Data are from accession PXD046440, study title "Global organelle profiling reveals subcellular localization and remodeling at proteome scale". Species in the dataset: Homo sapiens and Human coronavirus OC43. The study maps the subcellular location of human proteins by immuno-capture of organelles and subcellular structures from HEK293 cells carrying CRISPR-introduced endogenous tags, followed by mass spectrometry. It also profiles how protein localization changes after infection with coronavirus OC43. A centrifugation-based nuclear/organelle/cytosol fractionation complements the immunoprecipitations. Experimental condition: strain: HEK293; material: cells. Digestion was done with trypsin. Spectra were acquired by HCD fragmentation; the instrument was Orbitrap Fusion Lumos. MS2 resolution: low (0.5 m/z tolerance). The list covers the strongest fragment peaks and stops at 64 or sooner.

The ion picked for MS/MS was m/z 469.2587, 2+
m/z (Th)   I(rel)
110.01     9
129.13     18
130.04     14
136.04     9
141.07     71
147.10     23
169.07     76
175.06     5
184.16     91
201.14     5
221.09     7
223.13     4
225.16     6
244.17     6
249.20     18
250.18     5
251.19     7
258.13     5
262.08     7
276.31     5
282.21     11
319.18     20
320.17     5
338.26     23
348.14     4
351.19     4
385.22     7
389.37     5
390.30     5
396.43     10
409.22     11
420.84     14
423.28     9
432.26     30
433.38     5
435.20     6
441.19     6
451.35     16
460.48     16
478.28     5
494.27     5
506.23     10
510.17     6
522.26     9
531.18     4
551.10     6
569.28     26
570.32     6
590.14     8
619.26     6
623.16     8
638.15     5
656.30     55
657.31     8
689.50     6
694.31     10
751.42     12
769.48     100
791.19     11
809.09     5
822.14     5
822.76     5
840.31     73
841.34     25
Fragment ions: y(7) 769.48 | b(2) 169.07 | y(8) 840.31 | a(2) 141.07 | y(6) 656.30 | y(4) 432.26 | y(5) 569.28 | y(8) 13C 841.34 | y(1) 147.10 | y(3) 319.18 | y(1)-H2O 129.13 | prec-H2O 2+ 460.48 | y(8) 2+ 420.84 | y(7)-H2O 751.42 | b(3) 282.21 | b(5) 506.23 | b(8) 2+ 396.43 | imm(H) 110.01 | y(6) 13C 657.31 | y(2) 262.08 | y(7) 2+ 385.22 | y(2)-H2O 244.17 | y(5) 13C 570.32 | b(6) 619.26 | y(4) 13C 433.38 | a(5) 478.28 | b(4)-H2O 351.19
Sequence: PALSHLGDK (0.99)
PTMs: none
Molecular formula: C41H68N12O13
Protein match: Rapamycin-insensitive companion of mTOR (RICTOR, Q6R327)
Position in protein: 792-800
Species: Homo sapiens
Observed mass: 936.503 Da